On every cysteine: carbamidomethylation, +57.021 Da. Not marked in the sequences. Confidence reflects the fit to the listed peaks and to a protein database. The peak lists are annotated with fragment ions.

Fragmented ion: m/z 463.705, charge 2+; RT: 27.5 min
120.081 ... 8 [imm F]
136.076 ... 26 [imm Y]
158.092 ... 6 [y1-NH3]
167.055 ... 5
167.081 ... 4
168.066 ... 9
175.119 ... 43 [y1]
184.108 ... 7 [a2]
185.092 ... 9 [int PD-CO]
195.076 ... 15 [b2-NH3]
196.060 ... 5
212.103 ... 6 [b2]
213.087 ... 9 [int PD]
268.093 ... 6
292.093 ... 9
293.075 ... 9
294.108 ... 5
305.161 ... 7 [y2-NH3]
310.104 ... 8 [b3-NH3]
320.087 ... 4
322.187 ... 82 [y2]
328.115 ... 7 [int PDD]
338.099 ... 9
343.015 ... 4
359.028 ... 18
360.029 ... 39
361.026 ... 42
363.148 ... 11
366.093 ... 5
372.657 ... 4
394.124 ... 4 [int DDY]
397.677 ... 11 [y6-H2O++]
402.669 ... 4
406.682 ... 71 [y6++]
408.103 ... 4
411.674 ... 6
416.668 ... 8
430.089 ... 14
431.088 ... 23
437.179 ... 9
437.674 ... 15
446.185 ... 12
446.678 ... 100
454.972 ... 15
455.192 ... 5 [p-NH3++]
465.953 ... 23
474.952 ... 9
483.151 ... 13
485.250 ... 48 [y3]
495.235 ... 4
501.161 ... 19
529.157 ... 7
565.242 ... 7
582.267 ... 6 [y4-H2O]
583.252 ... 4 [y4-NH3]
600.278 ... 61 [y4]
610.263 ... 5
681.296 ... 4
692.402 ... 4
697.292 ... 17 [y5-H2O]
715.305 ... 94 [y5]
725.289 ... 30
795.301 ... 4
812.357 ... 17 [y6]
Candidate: NPDDYFR 99%
Formula: C41H55N11O14; Theoretical neutral mass: 925.3930 Da; Matched intensity: 52%; Cleavages seen: 6 of 6; Species: Homo sapiens; Precursor neutral mass: 925.395 Da; Residues whose order the peaks leave open: none

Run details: Origin (species): Homo sapiens. Fragmentation method: HCD.